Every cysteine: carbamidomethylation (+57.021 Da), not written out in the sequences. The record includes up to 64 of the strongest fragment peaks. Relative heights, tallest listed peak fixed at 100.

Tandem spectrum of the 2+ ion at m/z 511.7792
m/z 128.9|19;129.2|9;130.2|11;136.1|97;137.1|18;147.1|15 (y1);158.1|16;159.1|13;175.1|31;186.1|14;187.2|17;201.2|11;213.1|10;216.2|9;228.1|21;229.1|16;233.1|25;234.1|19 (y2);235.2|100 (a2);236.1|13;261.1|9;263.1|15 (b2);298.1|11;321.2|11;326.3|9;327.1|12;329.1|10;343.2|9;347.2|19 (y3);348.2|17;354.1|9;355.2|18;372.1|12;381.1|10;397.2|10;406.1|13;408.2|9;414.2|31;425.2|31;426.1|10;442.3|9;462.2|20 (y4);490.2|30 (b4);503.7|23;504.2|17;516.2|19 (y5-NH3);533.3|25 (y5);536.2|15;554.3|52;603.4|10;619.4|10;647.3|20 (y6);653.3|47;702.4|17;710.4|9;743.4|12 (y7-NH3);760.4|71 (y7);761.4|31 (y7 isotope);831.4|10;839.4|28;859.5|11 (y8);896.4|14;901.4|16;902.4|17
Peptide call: YVLNADISK
Reliability: very strong, 99%
Mods: none; Matched intensity: 32%; Bond coverage: 8 of 8; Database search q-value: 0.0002; Protein: RNA-directed DNA polymerase (Tery_0426, Q119D8); Position in protein: 203-211; Taxon: Trichodesmium erythraeum; Observed mass: 1021.544 Da

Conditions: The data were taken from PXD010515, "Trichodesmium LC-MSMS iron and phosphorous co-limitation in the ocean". The sample analysed here came from Trichodesmium erythraeum IMS101. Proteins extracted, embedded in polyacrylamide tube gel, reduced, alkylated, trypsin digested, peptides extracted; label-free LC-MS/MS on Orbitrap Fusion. The peptides result from digestion with trypsin. MS instrument: Orbitrap Fusion. Fragments were measured at unit resolution, so match them within 0.5 m/z.